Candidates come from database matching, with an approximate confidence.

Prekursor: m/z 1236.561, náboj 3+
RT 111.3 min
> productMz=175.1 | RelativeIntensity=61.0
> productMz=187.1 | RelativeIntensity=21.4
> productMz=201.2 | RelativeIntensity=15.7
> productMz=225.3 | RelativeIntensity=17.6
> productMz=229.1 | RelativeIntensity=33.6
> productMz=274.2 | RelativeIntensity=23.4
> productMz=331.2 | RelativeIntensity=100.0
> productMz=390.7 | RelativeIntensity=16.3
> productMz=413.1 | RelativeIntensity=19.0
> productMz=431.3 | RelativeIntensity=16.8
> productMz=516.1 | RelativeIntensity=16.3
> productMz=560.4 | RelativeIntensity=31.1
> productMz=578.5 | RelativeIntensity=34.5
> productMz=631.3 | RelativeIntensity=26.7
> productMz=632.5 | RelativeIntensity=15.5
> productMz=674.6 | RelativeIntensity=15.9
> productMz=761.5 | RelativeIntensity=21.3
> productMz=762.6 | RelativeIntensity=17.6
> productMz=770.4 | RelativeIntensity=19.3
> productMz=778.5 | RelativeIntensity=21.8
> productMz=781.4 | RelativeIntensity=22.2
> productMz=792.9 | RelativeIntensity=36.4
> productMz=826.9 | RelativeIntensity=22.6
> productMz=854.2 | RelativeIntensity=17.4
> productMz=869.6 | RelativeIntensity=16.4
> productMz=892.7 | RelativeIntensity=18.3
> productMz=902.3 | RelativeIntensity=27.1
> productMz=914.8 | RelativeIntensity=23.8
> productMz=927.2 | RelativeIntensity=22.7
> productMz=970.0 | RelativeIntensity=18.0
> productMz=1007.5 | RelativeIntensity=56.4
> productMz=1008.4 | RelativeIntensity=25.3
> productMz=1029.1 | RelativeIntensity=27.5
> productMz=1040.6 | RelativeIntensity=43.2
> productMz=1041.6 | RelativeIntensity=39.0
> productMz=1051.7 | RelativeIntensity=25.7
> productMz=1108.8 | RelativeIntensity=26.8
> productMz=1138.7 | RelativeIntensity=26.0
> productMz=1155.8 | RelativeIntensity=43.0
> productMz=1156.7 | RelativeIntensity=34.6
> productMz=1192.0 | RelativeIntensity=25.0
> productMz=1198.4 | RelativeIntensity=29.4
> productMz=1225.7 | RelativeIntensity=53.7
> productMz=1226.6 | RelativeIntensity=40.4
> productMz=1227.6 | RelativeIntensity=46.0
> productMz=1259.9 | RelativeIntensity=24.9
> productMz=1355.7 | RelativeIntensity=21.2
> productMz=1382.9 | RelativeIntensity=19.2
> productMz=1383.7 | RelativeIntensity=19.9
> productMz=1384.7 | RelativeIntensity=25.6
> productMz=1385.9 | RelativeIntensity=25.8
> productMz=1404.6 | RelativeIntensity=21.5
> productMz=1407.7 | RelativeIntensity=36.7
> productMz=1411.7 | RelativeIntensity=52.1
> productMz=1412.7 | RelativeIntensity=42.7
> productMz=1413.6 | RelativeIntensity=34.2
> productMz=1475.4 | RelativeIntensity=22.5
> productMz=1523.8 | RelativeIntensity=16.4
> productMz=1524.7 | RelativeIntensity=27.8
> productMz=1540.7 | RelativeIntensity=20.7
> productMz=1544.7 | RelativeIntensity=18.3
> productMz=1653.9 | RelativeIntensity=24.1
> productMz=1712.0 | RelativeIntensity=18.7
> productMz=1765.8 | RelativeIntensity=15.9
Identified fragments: 175.1 is y1, 274.2 is y2, 331.2 is y3, 631.3 is y5, 778.5 is y6, 892.7 is y7, 1007.5 is y8, 1138.7 is y9, 1225.7 is y10, 1411.7 is y12, 770.4 is y13^2+, 826.9 is y14^2+, 1227.6 is y21^2+, 390.7 is b6^2+, 1040.6 is b8, 1155.8 is b9, 578.5 is b9^2+, 1383.7 is b11, 229.1 is b2-H2O, 1355.7 is a11, 1008.4 is y8 isotope, 1156.7 is b9 isotope, 1226.6 is y10 isotope, 1412.7 is y12 isotope
Leading candidate: VFRDFDFLDVELEDGEELQGESMDNFNWGVR - almost certain, 99%
Elemental formula: C164H235N41O56S
Share of listed intensity explained: 49%
Stretches of unproven order: V1-D6, F7-L8, L12-E17, G20-E21, N27-W28

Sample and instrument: Sample source (organism): Mus musculus. Recorded for this sample: strain: Swiss; material: brain synaptic membrane fraction; time: postnatal day 15; extract: immunoprecipitation, on-bead tryptic digest. For digestion, trypsin was used. MS instrument: Orbitrap Fusion Lumos | fragmentation: HCD. Fragment m/z values are accurate only to about 0.5.